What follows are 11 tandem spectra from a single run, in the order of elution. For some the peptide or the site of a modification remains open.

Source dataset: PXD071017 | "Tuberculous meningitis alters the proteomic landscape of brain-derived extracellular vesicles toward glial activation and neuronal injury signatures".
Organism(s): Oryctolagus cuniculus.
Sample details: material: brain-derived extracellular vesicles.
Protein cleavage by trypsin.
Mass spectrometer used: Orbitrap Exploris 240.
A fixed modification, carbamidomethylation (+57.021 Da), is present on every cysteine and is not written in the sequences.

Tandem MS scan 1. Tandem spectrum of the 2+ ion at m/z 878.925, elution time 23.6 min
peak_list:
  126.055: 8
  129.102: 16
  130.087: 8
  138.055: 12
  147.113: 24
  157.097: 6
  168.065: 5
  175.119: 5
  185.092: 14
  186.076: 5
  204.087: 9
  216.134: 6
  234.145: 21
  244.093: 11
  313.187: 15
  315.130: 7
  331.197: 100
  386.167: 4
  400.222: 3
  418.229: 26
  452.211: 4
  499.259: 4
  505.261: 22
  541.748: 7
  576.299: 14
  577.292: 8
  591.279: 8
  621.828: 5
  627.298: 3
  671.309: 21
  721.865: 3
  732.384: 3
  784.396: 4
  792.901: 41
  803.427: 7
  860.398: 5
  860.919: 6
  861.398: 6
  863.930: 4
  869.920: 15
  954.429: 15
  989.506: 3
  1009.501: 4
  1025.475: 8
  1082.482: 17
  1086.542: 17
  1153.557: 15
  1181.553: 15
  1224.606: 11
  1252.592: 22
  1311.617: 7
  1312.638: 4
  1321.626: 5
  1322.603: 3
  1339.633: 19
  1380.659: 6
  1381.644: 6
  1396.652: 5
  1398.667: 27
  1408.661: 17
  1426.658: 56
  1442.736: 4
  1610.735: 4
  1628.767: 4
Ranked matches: {"GDAAAERPGEAGVASSPSK": "near certain, 99%"}
Mods: none | Formula: C71H117N23O29 | Intensity explained: 83% | Species: Oryctolagus cuniculus
Peak annotations: [(147.113, "y1 +K"), (234.145, "y2 +S"), (331.197, "y3 +P"), (418.229, "y4 +S"), (505.261, "y5 +S"), (576.299, "y6 +A"), (732.384, "y8 +GV"), (803.427, "y9 +A"), (1086.542, "y12 +PGE"), (621.828, "y13++ +R"), (1442.736, "y15 +AE"), (721.865, "y15++"), (792.901, "y17++ +AA"), (244.093, "b3 +GDA"), (315.130, "b4 +A"), (386.167, "b5 +A"), (671.309, "b7 +ER"), (954.429, "b10 +PGE"), (1025.475, "b11 +A"), (1082.482, "b12 +G"), (541.748, "b12++"), (1181.553, "b13 +V"), (591.279, "b13++"), (1252.592, "b14 +A"), (1339.633, "b15 +S"), (1426.658, "b16 +S"), (1610.735, "b18 +PS"), (129.102, "y1-H2O"), (130.087, "y1-NH3"), (216.134, "y2-H2O"), (313.187, "y3-H2O"), (400.222, "y4-H2O"), (784.396, "y17-NH3++"), (1321.626, "b15-H2O"), (1322.603, "b15-NH3"), (1408.661, "b16-H2O"), (1153.557, "a13"), (1398.667, "a16"), (869.920, "precursor-H2O++"), (157.097, "int(GV)"), (185.092, "int(SP)")]

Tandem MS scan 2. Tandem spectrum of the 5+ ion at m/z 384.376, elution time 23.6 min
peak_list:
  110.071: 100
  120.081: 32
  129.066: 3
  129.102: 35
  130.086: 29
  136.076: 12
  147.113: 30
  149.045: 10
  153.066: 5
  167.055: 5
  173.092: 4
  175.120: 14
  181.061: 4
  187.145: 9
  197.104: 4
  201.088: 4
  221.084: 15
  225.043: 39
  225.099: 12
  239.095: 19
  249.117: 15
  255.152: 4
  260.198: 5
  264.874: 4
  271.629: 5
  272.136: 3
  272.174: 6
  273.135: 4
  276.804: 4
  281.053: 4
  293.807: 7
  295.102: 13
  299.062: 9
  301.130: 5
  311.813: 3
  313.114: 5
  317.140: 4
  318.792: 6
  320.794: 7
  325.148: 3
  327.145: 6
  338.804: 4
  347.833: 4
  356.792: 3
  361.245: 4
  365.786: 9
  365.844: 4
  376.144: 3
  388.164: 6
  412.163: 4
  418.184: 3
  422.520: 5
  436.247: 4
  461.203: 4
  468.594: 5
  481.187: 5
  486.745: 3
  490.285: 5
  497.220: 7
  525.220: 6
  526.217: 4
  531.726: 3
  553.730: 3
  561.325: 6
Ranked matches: {"M[Oxidation]NFSHGTHEYHAETIK": "very likely, 90%"}
Mods: oxidation on M1 | Formula: C83H120N24O27S | Intensity explained: 42%
Peak annotations: [(147.113, "y1 +K"), (260.198, "y2 +I"), (361.245, "y3 +T"), (490.285, "y4 +E"), (561.325, "y5 +A"), (129.102, "y1-H2O"), (130.086, "y1-NH3"), (486.745, "y8-H2O++"), (110.071, "imm(H)"), (120.081, "imm(F)"), (136.076, "imm(Y)")]

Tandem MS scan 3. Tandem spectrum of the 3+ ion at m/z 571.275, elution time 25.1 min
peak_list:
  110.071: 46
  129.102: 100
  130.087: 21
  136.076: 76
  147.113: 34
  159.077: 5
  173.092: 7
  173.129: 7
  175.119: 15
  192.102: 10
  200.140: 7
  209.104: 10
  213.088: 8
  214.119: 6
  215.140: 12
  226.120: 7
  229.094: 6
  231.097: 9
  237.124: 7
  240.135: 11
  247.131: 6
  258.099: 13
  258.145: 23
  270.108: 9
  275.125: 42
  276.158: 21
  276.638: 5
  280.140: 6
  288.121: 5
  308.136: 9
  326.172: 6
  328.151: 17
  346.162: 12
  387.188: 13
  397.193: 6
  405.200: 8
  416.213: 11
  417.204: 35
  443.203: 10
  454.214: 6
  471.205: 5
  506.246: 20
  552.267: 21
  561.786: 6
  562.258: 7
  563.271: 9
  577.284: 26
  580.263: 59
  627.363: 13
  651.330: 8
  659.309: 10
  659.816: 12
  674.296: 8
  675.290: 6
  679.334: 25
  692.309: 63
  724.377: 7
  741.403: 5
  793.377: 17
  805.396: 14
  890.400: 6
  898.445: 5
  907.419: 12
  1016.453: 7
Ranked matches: {"HHAAYVNNLNATEEK as its M+1 isotope": "very likely, 90%"}
Mods: none | Formula: C73H111N23O25 | Intensity explained: 70%
Peak annotations: [(147.113, "y1 +K"), (276.158, "y2 +E"), (405.200, "y3 +E"), (506.246, "y4 +T"), (577.284, "y5 +A"), (275.125, "b2 +HH"), (346.162, "b3 +A"), (417.204, "b4 +A"), (209.104, "b4++"), (580.263, "b5 +Y"), (679.334, "b6 +V"), (793.377, "b7 +N"), (397.193, "b7++"), (907.419, "b8 +N"), (454.214, "b8++"), (129.102, "y1-H2O"), (130.087, "y1-NH3"), (258.145, "y2-H2O"), (387.188, "y3-H2O"), (280.140, "y5-H2O++"), (674.296, "y6-NH3"), (328.151, "b3-H2O"), (562.258, "b5-H2O"), (890.400, "b8-NH3"), (247.131, "a2"), (552.267, "a5"), (173.092, "int(AT)"), (213.088, "int(TE-H2O)"), (214.119, "int(VN)"), (229.094, "int(NN)"), (231.097, "int(TE)"), (443.203, "int(HAAY)"), (110.071, "imm(H)"), (136.076, "imm(Y)")]

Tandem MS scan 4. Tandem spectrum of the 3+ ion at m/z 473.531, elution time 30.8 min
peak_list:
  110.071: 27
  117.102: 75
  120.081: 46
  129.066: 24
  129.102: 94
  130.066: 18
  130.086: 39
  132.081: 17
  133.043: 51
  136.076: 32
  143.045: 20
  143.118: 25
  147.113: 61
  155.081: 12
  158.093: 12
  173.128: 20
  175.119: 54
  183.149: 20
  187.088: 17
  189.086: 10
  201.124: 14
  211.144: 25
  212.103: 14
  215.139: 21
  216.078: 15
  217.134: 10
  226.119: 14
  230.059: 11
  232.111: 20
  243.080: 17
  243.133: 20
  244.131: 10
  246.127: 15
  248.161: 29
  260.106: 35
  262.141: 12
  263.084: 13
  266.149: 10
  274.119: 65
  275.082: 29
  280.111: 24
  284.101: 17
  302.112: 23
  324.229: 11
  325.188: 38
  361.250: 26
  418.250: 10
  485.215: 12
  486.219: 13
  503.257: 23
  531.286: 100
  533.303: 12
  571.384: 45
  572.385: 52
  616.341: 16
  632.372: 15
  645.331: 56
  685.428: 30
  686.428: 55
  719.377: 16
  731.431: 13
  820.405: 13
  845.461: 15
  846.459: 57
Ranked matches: {"CFCMTDDKVDK": "likely, 65%"}
Peak annotations: [(147.113, "y1 +K"), (262.141, "y2 +D"), (820.405, "y7"), (129.102, "y1-H2O"), (130.086, "y1-NH3"), (244.131, "y2-H2O"), (133.043, "a1"), (280.111, "a2"), (120.081, "imm(F)")]

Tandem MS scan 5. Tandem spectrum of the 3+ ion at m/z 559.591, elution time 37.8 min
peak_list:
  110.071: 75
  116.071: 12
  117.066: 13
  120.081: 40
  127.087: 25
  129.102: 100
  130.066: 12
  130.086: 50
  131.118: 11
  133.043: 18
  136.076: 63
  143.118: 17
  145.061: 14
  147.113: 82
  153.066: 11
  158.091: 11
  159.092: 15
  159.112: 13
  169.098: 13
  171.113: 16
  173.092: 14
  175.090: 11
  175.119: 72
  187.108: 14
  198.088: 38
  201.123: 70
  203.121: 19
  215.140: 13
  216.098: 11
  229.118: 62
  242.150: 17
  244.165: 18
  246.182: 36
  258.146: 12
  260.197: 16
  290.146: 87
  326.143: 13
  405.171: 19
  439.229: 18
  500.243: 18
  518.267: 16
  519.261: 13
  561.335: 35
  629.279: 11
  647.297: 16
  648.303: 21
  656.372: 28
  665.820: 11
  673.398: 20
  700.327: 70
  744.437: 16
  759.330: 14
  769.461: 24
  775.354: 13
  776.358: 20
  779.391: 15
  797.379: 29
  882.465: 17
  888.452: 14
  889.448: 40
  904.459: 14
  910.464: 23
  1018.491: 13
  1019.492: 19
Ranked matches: {"GSAMVEEGHFAAEDVK": "very likely, 90%"}
Mods: none | Formula: C71H109N19O26S | Intensity explained: 28% | Species: Oryctolagus cuniculus
Peak annotations: [(147.113, "y1 +K"), (246.182, "y2 +V"), (779.391, "y7"), (665.820, "y12++"), (145.061, "b2 +GS"), (216.098, "b3 +A"), (129.102, "y1-H2O"), (130.086, "y1-NH3"), (198.088, "b3-H2O"), (117.066, "a2"), (110.071, "imm(H)"), (120.081, "imm(F)")]
Probable second peptide in the scan: AELRDDPIISTHLAK [z=3] - y6 656.372, b6 700.327, y7 769.461, b7 797.379, b8 910.464

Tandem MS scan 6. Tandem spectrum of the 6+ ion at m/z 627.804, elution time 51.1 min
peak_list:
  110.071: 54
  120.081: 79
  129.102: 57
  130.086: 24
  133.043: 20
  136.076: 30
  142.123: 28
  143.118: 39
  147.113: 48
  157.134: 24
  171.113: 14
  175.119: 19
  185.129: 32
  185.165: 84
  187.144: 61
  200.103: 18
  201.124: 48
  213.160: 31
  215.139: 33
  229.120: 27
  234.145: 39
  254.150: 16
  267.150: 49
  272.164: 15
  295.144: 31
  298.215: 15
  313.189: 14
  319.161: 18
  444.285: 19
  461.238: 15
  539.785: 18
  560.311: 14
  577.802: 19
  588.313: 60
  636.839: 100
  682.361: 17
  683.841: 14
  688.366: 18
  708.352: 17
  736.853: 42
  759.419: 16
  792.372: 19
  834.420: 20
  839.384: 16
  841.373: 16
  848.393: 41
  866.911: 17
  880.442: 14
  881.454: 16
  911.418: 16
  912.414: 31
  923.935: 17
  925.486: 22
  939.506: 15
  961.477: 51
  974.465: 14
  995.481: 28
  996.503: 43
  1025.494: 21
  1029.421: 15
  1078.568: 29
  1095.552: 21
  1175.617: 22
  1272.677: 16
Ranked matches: {"ITGLTEGLHGFHVHQFGDNTQGCTSAGPHFNPLSK": "very likely, 90%"}
Mods: only the fixed ones | Formula: C165H245N49O51S | Intensity explained: 31% | Species: Oryctolagus cuniculus
Peak annotations: [(147.113, "y1 +K"), (234.145, "y2 +S"), (444.285, "y4 +PL"), (939.506, "y8"), (577.802, "y11++ +SAG"), (736.853, "y14++ +GCT"), (215.139, "b2 +IT"), (272.164, "b3 +G"), (129.102, "y1-H2O"), (130.086, "y1-NH3"), (688.366, "y6-NH3"), (792.372, "y15-NH3++"), (254.150, "b3-H2O"), (187.144, "a2"), (110.071, "imm(H)"), (120.081, "imm(F)"), (133.043, "imm(C(cam))")]
Probable second peptide in the scan: ALIAQLPPPAIDHEQLR [z=3] - y1 175.119, b2 185.129, b3 298.215, y5 682.361, y9 1078.568, y10 1175.617, y11 1272.677

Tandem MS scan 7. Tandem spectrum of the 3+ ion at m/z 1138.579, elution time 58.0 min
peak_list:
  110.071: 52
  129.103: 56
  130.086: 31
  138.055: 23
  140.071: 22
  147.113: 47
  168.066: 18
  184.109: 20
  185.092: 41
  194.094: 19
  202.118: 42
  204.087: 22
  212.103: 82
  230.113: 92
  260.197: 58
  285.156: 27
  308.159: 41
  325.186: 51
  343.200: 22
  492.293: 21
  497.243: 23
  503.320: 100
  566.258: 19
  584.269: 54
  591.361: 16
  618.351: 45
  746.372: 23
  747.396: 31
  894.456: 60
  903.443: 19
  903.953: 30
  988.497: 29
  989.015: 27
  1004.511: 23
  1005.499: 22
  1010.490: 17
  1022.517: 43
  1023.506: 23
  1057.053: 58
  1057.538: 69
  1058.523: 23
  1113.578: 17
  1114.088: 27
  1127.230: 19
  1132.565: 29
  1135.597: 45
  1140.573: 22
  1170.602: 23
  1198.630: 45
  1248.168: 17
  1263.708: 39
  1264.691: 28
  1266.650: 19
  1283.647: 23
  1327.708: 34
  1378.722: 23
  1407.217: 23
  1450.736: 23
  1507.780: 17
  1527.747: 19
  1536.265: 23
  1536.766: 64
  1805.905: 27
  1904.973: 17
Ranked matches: {"QTIGNSCGTVGLIHAVANNQDKLQFEDGSVLK": "near certain, 99%"}
Mods: only the fixed ones | Formula: C145H237N43O50S | Intensity explained: 71% | Species: Oryctolagus cuniculus
Peak annotations: [(147.113, "y1 +K"), (260.197, "y2 +L"), (503.320, "y5 +GSV"), (618.351, "y6 +D"), (747.396, "y7 +E"), (894.456, "y8 +F"), (1022.517, "y9 +Q"), (1135.597, "y10 +L"), (1263.708, "y11 +K"), (1378.722, "y12 +D"), (1805.905, "y16"), (1904.973, "y17 +V"), (988.497, "y18++ +A"), (1057.053, "y19++ +H"), (1113.578, "y20++ +I"), (1198.630, "y22++ +GL"), (1248.168, "y23++ +V"), (1407.217, "y26++ +CGT"), (1450.736, "y27++ +S"), (1536.265, "y29++ +GN"), (230.113, "b2 +QT"), (343.200, "b3 +I"), (129.103, "y1-H2O"), (130.086, "y1-NH3"), (1004.511, "y9-H2O"), (1005.499, "y9-NH3"), (1527.747, "y29-NH3++"), (212.103, "b2-H2O"), (325.186, "b3-H2O"), (497.243, "b5-NH3"), (584.269, "b6-NH3"), (1283.647, "b13-H2O"), (746.372, "b15-H2O++"), (202.118, "a2"), (1132.565, "precursor-H2O+++"), (285.156, "int(IGN)"), (110.071, "imm(H)"), (1114.088, "y20++ isotope"), (1536.766, "y29++ isotope")]

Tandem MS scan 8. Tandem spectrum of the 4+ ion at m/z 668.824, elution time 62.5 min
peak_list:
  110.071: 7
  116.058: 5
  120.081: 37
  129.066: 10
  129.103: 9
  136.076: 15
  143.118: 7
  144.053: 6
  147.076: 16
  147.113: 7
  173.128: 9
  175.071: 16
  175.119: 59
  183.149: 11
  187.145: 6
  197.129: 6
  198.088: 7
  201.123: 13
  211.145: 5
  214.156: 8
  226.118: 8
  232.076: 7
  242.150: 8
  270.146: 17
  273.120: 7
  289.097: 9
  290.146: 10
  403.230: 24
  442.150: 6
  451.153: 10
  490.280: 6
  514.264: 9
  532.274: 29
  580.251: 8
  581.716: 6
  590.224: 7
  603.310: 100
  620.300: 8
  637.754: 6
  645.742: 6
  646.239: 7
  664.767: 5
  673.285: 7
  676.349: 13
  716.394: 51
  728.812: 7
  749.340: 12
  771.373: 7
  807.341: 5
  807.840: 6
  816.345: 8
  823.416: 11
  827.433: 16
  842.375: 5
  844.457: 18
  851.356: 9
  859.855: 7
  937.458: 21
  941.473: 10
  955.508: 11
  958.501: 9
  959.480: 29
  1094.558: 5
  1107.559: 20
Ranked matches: {"KHGETAFIAPQCEMIPIEWVCR": "very likely, 90%"}
Mods: only the fixed ones | Formula: C118H182N32O33S3 | Intensity explained: 21% | Species: Oryctolagus cuniculus
Peak annotations: [(175.119, "y1 +R"), (620.300, "y4 +WVC"), (749.340, "y5 +E"), (959.480, "y7 +PI"), (771.373, "b7"), (955.508, "b9 +IA"), (941.473, "y7-H2O"), (110.071, "imm(H)"), (120.081, "imm(F)")]

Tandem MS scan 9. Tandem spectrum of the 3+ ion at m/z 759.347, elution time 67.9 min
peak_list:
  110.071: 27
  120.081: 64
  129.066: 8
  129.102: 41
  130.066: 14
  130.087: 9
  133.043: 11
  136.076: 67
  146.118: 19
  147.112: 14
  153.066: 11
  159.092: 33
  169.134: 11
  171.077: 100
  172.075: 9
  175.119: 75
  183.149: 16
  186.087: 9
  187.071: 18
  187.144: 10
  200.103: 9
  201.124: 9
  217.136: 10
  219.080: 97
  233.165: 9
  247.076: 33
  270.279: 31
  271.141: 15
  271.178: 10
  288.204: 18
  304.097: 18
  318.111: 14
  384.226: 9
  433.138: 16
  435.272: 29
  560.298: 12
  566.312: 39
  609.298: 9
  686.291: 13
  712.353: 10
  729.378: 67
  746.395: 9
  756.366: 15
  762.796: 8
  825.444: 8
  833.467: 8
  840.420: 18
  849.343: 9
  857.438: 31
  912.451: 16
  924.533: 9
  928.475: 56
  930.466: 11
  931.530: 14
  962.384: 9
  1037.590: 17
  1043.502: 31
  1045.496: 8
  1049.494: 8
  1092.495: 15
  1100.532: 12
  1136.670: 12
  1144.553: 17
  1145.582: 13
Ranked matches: {"WGDAGAQYVVESTGVFTTMEK": "very likely, 90%"}
Mods: none | Formula: C101H150N24O34S | Intensity explained: 24%
Peak annotations: [(147.112, "y1 +K"), (609.298, "y5"), (756.366, "y6 +F"), (912.451, "y8 +GV"), (1100.532, "y10 +ST"), (1045.496, "y20++"), (686.291, "b7"), (849.343, "b8 +Y"), (129.102, "y1-H2O"), (130.087, "y1-NH3"), (130.066, "y2-NH3++"), (200.103, "int(AGA)"), (120.081, "imm(F)"), (136.076, "imm(Y)"), (159.092, "imm(W)")]

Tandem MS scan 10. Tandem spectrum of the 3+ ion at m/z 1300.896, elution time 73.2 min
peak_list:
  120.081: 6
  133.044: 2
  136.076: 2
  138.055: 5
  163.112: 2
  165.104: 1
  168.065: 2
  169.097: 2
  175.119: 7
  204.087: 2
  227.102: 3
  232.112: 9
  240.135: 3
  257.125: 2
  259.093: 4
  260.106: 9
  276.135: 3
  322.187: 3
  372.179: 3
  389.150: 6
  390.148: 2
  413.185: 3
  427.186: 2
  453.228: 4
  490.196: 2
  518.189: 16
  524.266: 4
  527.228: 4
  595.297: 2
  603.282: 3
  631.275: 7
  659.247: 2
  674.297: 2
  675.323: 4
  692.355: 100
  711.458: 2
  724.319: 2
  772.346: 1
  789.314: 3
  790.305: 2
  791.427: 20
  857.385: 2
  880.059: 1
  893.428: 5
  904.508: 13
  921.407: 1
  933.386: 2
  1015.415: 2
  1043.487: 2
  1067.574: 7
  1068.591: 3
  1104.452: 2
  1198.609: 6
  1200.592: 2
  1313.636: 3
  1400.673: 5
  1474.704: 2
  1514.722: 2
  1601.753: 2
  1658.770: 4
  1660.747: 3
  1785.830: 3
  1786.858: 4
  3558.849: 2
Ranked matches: {"CVEELPEWNFDGSSTFQSEGSNSDMYLVPAAMFR": "near certain, 99%"}
Mods: only the fixed ones | Formula: C170H246N42O58S3 | Intensity explained: 81% | Species: Oryctolagus cuniculus
Peak annotations: [(175.119, "y1 +R"), (322.187, "y2 +F"), (453.228, "y3 +M"), (524.266, "y4 +A"), (595.297, "y5 +A"), (692.355, "y6 +P"), (791.427, "y7 +V"), (904.508, "y8 +L"), (1067.574, "y9 +Y"), (1198.609, "y10 +M"), (1313.636, "y11 +D"), (1400.673, "y12 +S"), (1514.722, "y13 +N"), (1601.753, "y14 +S"), (1658.770, "y15 +G"), (260.106, "b2 +CV"), (389.150, "b3 +E"), (518.189, "b4 +E"), (631.275, "b5 +L"), (675.323, "y6-NH3"), (133.044, "a1"), (232.112, "a2"), (490.196, "a4"), (603.282, "a5"), (169.097, "int(PA)"), (227.102, "int(PE)"), (240.135, "int(PAA)"), (259.093, "int(EE)"), (276.135, "int(FQ)"), (372.179, "int(EEL)"), (413.185, "int(PEW)"), (527.228, "int(PEWN)"), (674.297, "int(PEWNF)"), (120.081, "imm(F)"), (136.076, "imm(Y)")]

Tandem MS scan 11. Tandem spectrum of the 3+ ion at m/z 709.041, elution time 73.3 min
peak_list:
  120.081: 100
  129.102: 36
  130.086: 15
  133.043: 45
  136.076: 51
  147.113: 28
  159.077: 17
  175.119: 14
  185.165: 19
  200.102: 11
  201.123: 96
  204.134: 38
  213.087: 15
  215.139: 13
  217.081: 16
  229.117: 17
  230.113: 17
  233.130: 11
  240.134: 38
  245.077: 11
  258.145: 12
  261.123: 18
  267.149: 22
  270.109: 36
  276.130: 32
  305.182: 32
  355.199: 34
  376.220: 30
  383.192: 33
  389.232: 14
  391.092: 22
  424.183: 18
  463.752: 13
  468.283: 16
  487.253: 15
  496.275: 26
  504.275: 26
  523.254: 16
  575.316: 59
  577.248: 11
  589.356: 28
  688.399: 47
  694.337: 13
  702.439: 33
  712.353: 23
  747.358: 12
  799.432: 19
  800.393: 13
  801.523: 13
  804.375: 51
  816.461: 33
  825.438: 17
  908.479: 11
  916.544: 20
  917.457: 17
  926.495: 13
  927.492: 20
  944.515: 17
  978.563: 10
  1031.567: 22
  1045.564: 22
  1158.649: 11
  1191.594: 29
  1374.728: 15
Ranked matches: no peptide assigned